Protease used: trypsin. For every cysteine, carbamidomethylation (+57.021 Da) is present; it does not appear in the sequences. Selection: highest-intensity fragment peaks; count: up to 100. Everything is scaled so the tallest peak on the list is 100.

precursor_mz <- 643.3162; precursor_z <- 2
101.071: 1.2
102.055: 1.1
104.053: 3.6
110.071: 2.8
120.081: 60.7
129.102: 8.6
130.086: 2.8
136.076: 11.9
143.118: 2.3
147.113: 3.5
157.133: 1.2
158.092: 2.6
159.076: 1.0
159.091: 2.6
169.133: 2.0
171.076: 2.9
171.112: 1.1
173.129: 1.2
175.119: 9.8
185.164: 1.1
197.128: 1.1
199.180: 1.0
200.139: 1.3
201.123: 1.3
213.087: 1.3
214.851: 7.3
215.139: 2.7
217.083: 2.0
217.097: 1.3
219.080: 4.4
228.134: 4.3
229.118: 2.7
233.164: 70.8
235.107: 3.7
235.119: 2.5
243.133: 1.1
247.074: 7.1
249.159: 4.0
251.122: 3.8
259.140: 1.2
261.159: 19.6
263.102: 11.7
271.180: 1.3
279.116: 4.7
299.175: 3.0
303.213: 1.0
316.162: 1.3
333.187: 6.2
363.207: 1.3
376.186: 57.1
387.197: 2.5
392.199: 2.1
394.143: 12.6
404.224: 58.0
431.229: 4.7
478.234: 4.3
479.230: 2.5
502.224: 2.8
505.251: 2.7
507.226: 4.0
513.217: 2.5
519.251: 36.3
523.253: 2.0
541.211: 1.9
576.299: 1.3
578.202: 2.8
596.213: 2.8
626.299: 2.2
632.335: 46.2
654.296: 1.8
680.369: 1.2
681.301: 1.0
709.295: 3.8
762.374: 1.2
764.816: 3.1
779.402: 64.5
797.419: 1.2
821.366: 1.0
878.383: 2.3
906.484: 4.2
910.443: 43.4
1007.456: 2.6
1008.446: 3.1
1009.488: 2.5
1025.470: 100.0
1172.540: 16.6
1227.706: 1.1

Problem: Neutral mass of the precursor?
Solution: Subtract 1.00728 from the m/z and multiply the result by 2: 1284.618 Da.

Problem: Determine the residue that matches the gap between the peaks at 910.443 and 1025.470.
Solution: Gap of 115.027 observed, consistent with residue mass 115.027 for aspartate (D).

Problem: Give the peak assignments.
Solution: 175.119 is y1 +R | 333.187 is y3 +GT | 404.224 is y4 +A | 519.251 is y5 +D | 632.335 is y6 +I | 779.402 is y7 +F | 910.443 is y8 +M | 1025.470 is y9 +D | 1172.540 is y10 +F | 261.159 is b2 +LF | 376.186 is b3 +D | 507.226 is b4 +M | 654.296 is b5 +F | 158.092 is y1-NH3 | 259.140 is y2-NH3 | 316.162 is y3-NH3 | 387.197 is y4-NH3 | 502.224 is y5-NH3 | 251.122 is y5-H2O++ | 762.374 is y7-NH3 | 1007.456 is y9-H2O | 1008.446 is y9-NH3 | 233.164 is a2 | 479.230 is a4 | 626.299 is a5 | 159.076 is int. GT | 201.123 is int. ID-CO | 219.080 is int. DM-CO | 229.118 is int. ID | 235.107 is int. FD-CO | 247.074 is int. DM | 263.102 is int. FD | 279.116 is int. MF | 392.199 is int. MFI | 394.143 is int. FDM | 541.211 is int. FDMF | 104.053 is immonium M | 120.081 is immonium F

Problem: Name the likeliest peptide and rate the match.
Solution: LFDMFIDAGTR, probability 99%

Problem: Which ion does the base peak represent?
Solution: The peak at m/z 1025.470 belongs to y9, i.e. the last 9 residues (DMFIDAGTR), charge 1+.

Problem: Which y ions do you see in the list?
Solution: y1, y3, y4, y5, y6, y7, y8, y9 and y10.

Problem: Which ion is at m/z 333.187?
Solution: Identity of m/z 333.187: y3 - the last 3 residues (GTR), charge 1+.

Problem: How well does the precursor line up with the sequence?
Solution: A theoretical m/z of 643.3159 puts the error at +0.5 ppm.